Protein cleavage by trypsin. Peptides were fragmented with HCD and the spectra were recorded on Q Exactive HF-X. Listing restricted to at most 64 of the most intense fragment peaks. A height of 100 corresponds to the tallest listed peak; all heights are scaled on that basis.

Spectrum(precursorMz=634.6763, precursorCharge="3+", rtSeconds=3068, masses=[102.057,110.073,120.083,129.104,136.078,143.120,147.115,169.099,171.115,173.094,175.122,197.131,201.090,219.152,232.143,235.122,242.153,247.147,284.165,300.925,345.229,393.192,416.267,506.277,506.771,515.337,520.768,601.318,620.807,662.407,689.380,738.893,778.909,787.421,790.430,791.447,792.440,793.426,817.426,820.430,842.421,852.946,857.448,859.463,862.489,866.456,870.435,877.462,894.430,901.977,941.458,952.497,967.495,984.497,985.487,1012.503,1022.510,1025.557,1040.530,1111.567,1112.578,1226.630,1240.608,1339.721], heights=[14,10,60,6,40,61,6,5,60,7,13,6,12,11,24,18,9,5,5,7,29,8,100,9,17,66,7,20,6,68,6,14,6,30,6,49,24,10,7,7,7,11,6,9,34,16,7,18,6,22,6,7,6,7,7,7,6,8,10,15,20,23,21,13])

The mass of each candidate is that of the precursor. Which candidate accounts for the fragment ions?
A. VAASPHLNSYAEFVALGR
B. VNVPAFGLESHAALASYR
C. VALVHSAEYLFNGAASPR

Choice A (VAASPHLNSYAEFVALGR).

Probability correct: 0.99
What each peak is:
102.057 imm. E
110.073 imm. H
120.083 imm. F
136.078 imm. Y
143.120 a2
171.115 b2
173.094 internal AE-28
175.122 y1
201.090 internal AE
219.152 internal FV-28
232.143 y2
235.122 internal PH
242.153 b3
247.147 internal FV
345.229 y3
393.192 internal ASPH
416.267 y4
515.337 y5
520.768 b10^2
620.807 b12^2
662.407 y6
738.893 y13^2
778.909 y14-17^2
787.421 y14^2
790.430 b8
791.447 y7
857.448 y16-18^2
862.489 y8
866.456 y16^2
877.462 b9
901.977 y17^2
1022.510 b10-18
1025.557 y9
1040.530 b10
1111.567 b11
1112.578 y10
1226.630 y11
1240.608 b12
1339.721 y12